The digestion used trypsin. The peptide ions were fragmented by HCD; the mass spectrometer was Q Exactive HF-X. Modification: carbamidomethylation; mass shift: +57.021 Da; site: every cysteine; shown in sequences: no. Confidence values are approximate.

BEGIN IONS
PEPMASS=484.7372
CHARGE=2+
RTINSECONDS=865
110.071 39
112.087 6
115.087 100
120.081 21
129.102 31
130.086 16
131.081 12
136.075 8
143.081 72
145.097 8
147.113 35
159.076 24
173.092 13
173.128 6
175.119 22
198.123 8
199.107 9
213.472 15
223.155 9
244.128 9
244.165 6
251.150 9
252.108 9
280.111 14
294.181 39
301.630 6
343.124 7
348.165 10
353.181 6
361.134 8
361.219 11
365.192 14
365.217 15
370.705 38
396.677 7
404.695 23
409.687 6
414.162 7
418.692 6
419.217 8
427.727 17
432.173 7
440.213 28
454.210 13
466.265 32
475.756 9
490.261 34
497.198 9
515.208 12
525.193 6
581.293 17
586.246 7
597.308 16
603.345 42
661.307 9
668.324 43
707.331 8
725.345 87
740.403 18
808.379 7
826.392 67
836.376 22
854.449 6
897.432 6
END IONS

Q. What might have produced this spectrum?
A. AATGSDTAFK, 99%

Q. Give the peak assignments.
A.
115.087,a2
120.081,immonium F
129.102,y1-H2O
130.086,y1-NH3
131.081,int. TG-CO
143.081,b2
145.097,int. AT-CO
147.113,y1
159.076,int. TG
173.092,int. AT
244.128,b3
294.181,y2
361.134,int. TGSD
365.217,y3
404.695,y8-H2O++
440.213,y9-H2O++
466.265,y4
581.293,y5
586.246,b7-H2O
668.324,y6
707.331,y7-H2O
725.345,y7
808.379,y8-H2O
826.392,y8
897.432,y9
Likely co-fragmented peptide: INHIESVR [z=2] - y1 175.119, y3 361.219, b3 365.192, y4 490.261, y5 603.345, y6 740.403, y7 854.449